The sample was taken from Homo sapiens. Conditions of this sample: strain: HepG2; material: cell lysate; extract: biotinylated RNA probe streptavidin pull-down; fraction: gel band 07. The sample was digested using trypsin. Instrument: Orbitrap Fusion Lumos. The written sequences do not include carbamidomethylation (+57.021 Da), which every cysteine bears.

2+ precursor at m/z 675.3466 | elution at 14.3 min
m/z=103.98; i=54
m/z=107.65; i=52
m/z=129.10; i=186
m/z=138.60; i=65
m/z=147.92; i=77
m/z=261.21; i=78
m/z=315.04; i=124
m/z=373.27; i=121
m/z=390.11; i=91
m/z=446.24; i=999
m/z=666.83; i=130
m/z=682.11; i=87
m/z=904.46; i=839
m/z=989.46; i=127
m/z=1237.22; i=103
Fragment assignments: 446.24 y4, 904.46 b8, 989.46 y9-17, 666.83 precursor-17(2+)
Putative IDs:
  VMITTSRDPSSR | 60%
Precursor neutral mass: 1348.679 Da